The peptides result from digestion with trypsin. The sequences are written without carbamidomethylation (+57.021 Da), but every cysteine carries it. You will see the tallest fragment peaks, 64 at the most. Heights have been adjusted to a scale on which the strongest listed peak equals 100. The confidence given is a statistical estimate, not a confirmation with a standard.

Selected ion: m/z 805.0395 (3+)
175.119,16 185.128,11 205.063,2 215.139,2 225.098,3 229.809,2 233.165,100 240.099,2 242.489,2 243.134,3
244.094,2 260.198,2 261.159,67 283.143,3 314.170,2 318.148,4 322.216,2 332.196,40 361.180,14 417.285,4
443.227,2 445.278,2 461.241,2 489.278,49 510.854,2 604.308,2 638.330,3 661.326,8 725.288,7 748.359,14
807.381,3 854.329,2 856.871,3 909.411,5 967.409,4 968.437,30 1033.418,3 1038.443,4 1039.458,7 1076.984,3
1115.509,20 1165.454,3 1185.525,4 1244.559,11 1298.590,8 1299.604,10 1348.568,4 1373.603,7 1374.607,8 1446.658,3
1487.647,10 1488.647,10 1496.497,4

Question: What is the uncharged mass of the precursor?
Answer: The m/z less the proton mass (1.00728), all multiplied by 3, is 2412.097 Da.

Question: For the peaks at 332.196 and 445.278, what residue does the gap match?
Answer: The difference is 113.082, which corresponds to leucine or isoleucine (L/I), residue mass 113.084.

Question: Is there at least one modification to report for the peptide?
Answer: No reportable modification.

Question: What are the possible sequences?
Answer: FLALEQSHNEEFYGSGDKGER 0.99

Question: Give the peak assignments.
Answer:
233.165,a2
261.159,b2
489.278,y4
332.196,b3
968.437,y9
1115.509,y10
175.119,y1
361.180,y3
748.359,y7
1244.559,y11
185.128,LA internal
1488.647,y13 13C
1487.647,y13
1299.604,b11 13C
661.326,y6
1298.590,b11
1374.607,y12 13C
1373.603,y12
417.285,a4
1076.984,y19++
225.098,SH internal
243.134,LE internal
604.308,y5
314.170,ALE internal
244.094,NE internal
445.278,b4
215.139,LE-CO internal